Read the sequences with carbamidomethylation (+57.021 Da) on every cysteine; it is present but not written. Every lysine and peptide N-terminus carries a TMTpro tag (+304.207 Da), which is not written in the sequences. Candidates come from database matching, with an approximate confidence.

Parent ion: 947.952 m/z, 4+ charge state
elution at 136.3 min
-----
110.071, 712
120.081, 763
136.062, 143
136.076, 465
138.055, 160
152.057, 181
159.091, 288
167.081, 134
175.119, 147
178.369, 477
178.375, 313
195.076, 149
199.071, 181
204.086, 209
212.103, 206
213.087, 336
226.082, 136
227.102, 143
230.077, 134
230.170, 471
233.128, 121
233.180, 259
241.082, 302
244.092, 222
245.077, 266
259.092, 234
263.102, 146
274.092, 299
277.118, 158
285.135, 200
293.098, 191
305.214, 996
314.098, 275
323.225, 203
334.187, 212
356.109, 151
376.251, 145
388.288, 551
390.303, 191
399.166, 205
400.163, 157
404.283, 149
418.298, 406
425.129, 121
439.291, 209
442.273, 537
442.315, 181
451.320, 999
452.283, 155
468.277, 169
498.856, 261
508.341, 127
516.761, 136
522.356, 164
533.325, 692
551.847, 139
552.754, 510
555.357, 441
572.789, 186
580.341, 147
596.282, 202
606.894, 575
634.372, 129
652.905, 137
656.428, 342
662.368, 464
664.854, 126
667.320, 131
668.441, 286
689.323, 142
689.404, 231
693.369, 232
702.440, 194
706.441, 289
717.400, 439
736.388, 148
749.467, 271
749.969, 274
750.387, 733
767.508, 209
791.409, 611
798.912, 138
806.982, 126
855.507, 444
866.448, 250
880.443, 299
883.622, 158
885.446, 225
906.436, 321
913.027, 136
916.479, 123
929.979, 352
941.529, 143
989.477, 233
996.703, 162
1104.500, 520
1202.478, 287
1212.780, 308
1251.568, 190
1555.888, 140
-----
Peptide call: LDEEDT(ph)DFEEDNENPDWVSELKK [0.99]
Mods: phosphorylation on T6
Chemical formula: C143[13C]21H250N31[15N]6O62P
Calculated monoisotopic mass: 3787.7811 Da
Explained intensity: 38%
From protein: Serine/threonine-protein kinase Nek3 (Nek3, Q9R0A5)
Residues: 472-494
Observed mass: 3787.779 Da
Residues the ladder does not order: T6-D7, F8-N14, S19-E20
Fragment assignments: 120.081 = Imm-F, 159.091 = Imm-W, 305.214 = cleaved tag, 390.303 = a(1), 399.166 = internal PDW, 418.298 = b(1), 442.315 = y(2)(2+), 451.320 = y(1), 498.856 = y(3)(2+), 533.325 = b(2), 606.894 = y(5)(2+), 634.372 = a(3), 656.428 = y(6)(2+), 662.368 = b(3), 749.467 = y(7)(2+), 749.969 = y(7)(2+) isotope, 791.409 = b(4), 806.982 = y(8)(2+), 855.507 = y(9)(2+), 883.622 = y(2), 906.436 = b(5), 989.477 = b(6)-H3PO4, 996.703 = y(3), 1104.500 = b(7)-H3PO4, 1202.478 = b(7), 1212.780 = y(5), 1251.568 = b(8)-H3PO4

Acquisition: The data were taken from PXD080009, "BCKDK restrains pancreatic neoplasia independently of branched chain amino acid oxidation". The sample was taken from Mus musculus. Pancreas ground under liquid nitrogen, lysed with SDC, S-trap tryptic digestion, TMTpro 16-plex labelling, Fe-NTA phosphopeptide enrichment, nanoLC Orbitrap Fusion Lumos with FAIMS, DDA hrMS2. The sample: material: pancreas tissue; extract: phosphopeptide enrichment (Fe-NTA). The proteins were cleaved with trypsin. MS2 spectra: HCD, acquired on Orbitrap Fusion Lumos.